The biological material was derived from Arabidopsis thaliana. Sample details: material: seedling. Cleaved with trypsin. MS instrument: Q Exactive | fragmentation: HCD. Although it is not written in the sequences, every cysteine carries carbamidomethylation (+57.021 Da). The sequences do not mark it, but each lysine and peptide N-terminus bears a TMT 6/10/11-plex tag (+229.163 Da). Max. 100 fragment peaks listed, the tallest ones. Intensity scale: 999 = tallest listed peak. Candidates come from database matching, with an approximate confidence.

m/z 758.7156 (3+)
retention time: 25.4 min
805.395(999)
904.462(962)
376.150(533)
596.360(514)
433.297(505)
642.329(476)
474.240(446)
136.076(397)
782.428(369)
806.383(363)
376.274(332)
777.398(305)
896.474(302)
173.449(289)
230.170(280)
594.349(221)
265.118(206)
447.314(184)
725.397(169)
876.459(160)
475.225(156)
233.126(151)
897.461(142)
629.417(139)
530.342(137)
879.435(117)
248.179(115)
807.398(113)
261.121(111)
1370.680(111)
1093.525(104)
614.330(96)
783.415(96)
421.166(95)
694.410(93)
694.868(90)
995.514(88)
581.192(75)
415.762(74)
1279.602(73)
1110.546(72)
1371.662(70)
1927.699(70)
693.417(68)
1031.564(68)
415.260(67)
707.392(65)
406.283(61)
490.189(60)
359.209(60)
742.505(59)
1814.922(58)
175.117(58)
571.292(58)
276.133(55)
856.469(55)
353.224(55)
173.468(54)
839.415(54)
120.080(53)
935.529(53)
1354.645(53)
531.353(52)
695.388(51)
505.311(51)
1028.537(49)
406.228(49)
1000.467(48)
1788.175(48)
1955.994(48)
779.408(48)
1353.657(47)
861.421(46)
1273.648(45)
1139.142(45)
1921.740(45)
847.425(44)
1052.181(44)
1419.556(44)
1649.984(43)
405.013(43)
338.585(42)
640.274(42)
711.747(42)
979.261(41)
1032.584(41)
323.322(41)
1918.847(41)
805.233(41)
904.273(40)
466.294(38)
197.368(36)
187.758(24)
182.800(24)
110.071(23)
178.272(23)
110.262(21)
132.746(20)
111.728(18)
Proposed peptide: EDPAYVPYDVNGEYGK
Conf.: 99%
Molecular formula: C98[13C]8H154N20[15N]2O33
Theoretical neutral mass: 2273.1258 Da
Error: -0.4 ppm
Cleavages seen: 14 of 15
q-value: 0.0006
Stretches of unproven order: P7-Y8
Peak assignments: 376.274 -> y1+ +K, 433.297 -> y2+ +G, 596.360 -> y3+ +Y, 725.397 -> y4+ +E, 782.428 -> y5+ +G, 896.474 -> y6+ +N, 1110.546 -> y8+ +DV, 1370.680 -> y10+ +PY, 359.209 -> b1+ +E, 474.240 -> b2+ +D, 571.292 -> b3+ +P, 642.329 -> b4+ +A, 805.395 -> b5+ +Y, 904.462 -> b6+ +V, 1279.602 -> b9+ +PYD, 707.392 -> y4-H2O+, 879.435 -> y6-NH3+, 1093.525 -> y8-NH3+, 1353.657 -> y10-NH3+, 614.330 -> a4+, 777.398 -> a5+, 233.126 -> internal-PY-CO, 261.121 -> internal-PY, 376.150 -> internal-PYD, 136.076 -> imm. Y, 230.170 -> tag ion